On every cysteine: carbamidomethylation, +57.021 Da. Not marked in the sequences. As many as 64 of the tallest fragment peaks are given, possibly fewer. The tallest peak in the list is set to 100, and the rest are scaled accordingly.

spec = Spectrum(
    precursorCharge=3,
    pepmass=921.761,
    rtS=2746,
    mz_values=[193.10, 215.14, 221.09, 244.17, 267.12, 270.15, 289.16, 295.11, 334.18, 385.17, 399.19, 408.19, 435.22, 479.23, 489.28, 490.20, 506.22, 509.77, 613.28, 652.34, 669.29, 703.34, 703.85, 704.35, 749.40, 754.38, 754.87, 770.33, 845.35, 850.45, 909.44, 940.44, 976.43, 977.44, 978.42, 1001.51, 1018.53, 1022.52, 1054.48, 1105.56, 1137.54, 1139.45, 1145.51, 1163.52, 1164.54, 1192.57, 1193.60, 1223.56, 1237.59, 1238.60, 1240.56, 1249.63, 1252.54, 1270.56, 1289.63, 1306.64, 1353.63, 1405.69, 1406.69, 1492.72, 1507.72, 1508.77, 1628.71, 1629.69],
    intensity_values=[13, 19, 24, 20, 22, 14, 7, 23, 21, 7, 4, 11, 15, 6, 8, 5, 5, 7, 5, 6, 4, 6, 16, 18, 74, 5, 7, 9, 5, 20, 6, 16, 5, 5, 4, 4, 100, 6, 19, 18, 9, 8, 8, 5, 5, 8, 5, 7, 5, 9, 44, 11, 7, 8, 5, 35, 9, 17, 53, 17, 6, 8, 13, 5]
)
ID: MYIAN[Deamidated]ATGCSSIWGGSSPATPYTVNR isolated at M+1
Conf.: high, 90%
Mods: deamidation on N5
Molecular formula: C119H180N32O40S2
Intensity explained: 45%
Bond coverage: 13 of 25
Protein's organism: Anaerostipes caccae
Measured neutral mass: 2762.261 Da (M+1 peak)
Order taken from the database: M1-Y2, N5-I12, G15-S16, P18-A19, T23-V24, N25-R26
Peak identities: y9 (1018.53) | y6 (749.40) | y13 (1306.64) | b2 (295.11) | a2 (267.12) | y7 (850.45) | y10 (1105.56) | y14 (1492.72) | internal PAT (270.15) | y12 (1249.63) | b3 (408.19) | y4 (489.28) | b12 (1270.56) | b11-18 (1139.45) | b12-18 (1252.54) | y2 (289.16) | y9^2 (509.77) | b4 (479.23) | y5 (652.34) | y9-17 (1001.51)

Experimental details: The study covers Anaerostipes caccae and Pseudoramibacter alactolyticus. Sample conditions: material: cells; time: mid-exponential phase. Protein cleavage by trypsin. Instrument = Q Exactive; fragmentation = HCD.